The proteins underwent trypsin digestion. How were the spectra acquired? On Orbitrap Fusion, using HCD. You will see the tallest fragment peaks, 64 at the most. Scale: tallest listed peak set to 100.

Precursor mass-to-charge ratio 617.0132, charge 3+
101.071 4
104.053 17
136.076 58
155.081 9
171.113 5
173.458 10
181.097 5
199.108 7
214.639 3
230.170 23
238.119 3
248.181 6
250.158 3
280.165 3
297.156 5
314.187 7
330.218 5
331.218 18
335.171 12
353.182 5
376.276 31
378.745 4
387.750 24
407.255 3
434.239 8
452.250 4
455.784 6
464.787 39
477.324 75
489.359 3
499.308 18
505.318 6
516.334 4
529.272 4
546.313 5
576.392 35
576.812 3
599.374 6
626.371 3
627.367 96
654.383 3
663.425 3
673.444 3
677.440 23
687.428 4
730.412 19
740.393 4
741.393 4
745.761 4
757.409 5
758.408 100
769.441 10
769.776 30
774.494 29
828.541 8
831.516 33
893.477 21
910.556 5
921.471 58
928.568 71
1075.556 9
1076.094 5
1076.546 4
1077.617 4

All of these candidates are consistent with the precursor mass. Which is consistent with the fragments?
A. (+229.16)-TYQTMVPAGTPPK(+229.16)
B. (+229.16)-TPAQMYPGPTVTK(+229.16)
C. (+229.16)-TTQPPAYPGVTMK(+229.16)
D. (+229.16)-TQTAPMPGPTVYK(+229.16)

(+229.16)-TPAQMYPGPTVTK(+229.16), candidate B.

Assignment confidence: 99%
Fragment assignments: 376.28 (y1), 477.32 (y2), 576.39 (y3), 677.44 (y4), 774.49 (y5), 387.75 (y5^2+), 831.52 (y6), 928.57 (y7), 464.79 (y7^2+), 331.22 (b1), 499.31 (b3), 627.37 (b4), 758.41 (b5), 921.47 (b6), 330.22 (y4-H2O^2+), 378.75 (y5-H2O^2+), 407.26 (y6-H2O^2+), 910.56 (y7-H2O), 455.78 (y7-H2O^2+), 740.39 (b5-H2O), 599.37 (a4), 730.41 (a5), 893.48 (a6), 155.08 (int. PG), 171.11 (int. PT-CO), 181.10 (int. PT-H2O), 199.11 (int. PT), 297.16 (int. PAQ), 353.18 (int. PGPT), 452.25 (int. PGPTV), 101.07 (Q immonium), 104.05 (M immonium), 136.08 (Y immonium), 230.17 (cleaved tag)